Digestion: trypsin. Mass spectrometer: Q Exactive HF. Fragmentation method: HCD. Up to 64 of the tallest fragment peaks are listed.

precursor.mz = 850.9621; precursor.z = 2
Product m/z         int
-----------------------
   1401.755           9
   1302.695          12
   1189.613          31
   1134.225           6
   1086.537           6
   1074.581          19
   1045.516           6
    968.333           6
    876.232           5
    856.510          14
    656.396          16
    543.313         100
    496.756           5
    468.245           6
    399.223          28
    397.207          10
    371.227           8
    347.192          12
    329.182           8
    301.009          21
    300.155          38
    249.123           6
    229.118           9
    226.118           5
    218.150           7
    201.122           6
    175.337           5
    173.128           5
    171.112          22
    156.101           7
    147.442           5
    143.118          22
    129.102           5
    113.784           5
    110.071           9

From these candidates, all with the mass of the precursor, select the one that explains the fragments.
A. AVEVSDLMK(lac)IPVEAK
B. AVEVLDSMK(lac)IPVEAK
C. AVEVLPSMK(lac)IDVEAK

B
Matched b and y ions stand at 11 for A, 13 for B and 8 for C.

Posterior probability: 90%
Marked peaks:
| m/z | ion |
|---|---|
| 218.150 | y2 |
| 347.192 | y3 |
| 543.313 | y5 |
| 656.396 | y6 |
| 856.510 | y7 |
| 1074.581 | y9 |
| 1189.613 | y10 |
| 1302.695 | y11 |
| 1401.755 | y12 |
| 171.112 | b2 |
| 300.155 | b3 |
| 399.223 | b4 |
| 1045.516 | b9 |
| 129.102 | y1-18 |
| 201.122 | y2-17 |
| 329.182 | y3-18 |
| 143.118 | a2 |
| 371.227 | a4 |
| 229.118 | int(VE) |
| 397.207 | int(PVEA) |